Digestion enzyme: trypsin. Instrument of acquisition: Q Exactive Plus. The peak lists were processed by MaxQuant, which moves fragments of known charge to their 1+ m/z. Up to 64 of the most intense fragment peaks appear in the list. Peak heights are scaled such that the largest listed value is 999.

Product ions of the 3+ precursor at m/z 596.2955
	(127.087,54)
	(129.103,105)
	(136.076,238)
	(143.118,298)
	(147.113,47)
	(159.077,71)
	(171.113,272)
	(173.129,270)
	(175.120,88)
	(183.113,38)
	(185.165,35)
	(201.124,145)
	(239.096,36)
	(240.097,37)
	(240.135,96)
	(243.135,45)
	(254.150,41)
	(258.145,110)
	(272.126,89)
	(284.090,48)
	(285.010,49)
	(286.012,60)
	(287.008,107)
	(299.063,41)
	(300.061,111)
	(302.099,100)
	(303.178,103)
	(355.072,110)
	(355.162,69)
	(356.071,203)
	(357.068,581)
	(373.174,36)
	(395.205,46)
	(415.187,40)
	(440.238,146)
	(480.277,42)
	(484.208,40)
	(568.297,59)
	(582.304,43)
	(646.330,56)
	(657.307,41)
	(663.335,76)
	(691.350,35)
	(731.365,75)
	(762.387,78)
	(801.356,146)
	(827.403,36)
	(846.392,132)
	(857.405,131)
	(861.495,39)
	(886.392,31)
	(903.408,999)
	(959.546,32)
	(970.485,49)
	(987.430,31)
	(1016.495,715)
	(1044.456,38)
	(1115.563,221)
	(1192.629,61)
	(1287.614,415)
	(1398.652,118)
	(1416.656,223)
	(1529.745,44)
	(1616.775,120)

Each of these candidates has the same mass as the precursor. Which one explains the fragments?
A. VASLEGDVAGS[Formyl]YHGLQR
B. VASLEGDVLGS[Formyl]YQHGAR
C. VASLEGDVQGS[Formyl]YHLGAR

B = VASLEGDVLGS[Formyl]YQHGAR.

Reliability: strong, 90%
Interpreted peaks: 136.076: imm(Y); 143.118: a2; 159.077: internal AS; 171.113: b2; 173.129: internal SL-28; 175.120: y1; 183.113: internal SL-18; 201.124: internal SL; 240.135: b3-18; 243.135: internal LE; 258.145: b3; 272.126: internal GDV; 284.090: internal EGD-18; 302.099: internal EGD; 303.178: y3; 415.187: y7-17^2; 440.238: y4; 568.297: y5; 731.365: y6; 846.392: y7; 886.392: y8-17; 903.408: y8; 1016.495: y9; 1115.563: y10; 1287.614: y12; 1398.652: y13-18; 1416.656: y13; 1529.745: y14; 1616.775: y15